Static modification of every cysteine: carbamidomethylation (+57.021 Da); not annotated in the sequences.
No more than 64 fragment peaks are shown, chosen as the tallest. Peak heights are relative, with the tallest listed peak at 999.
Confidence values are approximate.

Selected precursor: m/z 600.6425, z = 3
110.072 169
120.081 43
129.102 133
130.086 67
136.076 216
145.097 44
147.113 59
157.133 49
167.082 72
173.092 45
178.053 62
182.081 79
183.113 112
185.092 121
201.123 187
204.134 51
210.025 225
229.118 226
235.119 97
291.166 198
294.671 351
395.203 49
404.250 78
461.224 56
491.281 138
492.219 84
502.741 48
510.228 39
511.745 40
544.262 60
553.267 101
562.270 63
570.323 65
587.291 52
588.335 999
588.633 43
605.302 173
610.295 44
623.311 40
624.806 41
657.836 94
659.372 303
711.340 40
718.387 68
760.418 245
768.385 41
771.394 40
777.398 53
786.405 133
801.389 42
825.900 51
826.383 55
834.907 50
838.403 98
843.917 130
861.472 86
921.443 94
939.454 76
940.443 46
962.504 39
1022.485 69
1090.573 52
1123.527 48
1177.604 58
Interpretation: LDSGIHSGATTTAPSLSGK, 99%
Molecular formula: C75H126N22O29
Calculated monoisotopic mass: 1798.9061 Da
Precursor mass error: -0.2 ppm
Share of listed intensity explained: 73%
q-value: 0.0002
From protein: Catenin beta-1 (CTNNB1, P35222)
Measured neutral mass: 1798.906 Da
Specificity: one end was not made by the enzyme
Order not fixed by the main ion series: S3-I5, G8-A9
Labelled peaks:
588.335 y_6
294.671 y_6^2+
659.372 y_7
760.418 y_8
229.118 b_2
291.166 y_3
201.123 a_2
605.302 b_6-H2O
110.072 Imm-H
491.281 y_5
129.102 y_1-H2O
786.405 y_17^2+
843.917 y_18^2+
185.092 internal PS
838.403 b_9
657.836 y_14^2+
921.443 b_10-H2O
861.472 y_9
404.250 y_4
939.454 b_10
167.082 internal PS-H2O
1022.485 b_11-H2O
130.086 y_1-NH3
570.323 y_6-H2O
562.270 b_12-H2O^2+
147.113 y_1
1177.604 y_13
461.224 b_10-H2O^2+
777.398 y_17-H2O^2+
1090.573 y_12
204.134 y_2
834.907 y_18-H2O^2+
395.203 internal SGIH
1123.527 b_12-H2O
173.092 internal AT
145.097 internal AT-CO
623.311 b_6
511.745 b_11-H2O^2+

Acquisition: Sample origin: Homo sapiens. The sample: material: brain; extract: sarkosyl-insoluble fraction; method: label-free LC-MS/MS, Q Exactive Plus. Cleaved with trypsin. Fragmentation was carried out by HCD.